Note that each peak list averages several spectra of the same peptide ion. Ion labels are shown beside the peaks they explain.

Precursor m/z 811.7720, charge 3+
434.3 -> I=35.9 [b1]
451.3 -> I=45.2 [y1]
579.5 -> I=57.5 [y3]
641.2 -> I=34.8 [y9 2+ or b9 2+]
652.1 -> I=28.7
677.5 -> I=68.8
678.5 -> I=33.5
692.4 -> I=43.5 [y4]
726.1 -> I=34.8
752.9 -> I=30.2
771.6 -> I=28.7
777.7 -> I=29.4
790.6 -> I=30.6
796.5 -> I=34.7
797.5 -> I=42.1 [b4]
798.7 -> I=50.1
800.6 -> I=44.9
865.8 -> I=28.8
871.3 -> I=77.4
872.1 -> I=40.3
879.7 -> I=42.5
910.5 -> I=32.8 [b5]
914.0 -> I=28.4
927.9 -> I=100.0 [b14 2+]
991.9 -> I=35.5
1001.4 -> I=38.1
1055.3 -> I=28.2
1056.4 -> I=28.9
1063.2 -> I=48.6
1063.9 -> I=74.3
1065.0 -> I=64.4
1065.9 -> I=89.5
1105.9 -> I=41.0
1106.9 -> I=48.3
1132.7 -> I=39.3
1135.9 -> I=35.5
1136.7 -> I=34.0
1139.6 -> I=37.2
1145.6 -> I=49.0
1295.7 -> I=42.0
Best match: [iTRAQ8plex]-EILHIQGGQ[Deamidated]C[Carbamidomethyl]GN[Deamidated]QIGAK[iTRAQ8plex]
ID confidence: less likely
Other contenders: [iTRAQ8plex]-EILHIQGGQ[Deamidated]C[Carbamidomethyl]GNQ[Deamidated]IGAK[iTRAQ8plex] (less likely); [iTRAQ8plex]-EILHIQ[Deamidated]GGQ[Deamidated]C[Carbamidomethyl]GNQIGAK[iTRAQ8plex] (less likely); [iTRAQ8plex]-EILHIQ[Deamidated]GGQC[Carbamidomethyl]GNQ[Deamidated]IGAK[iTRAQ8plex] (less likely)
The doubt is over which residue is modified.

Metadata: Organism of origin: Arabidopsis thaliana. Fragmentation was done with CID. Fragment tolerance: 0.5 m/z.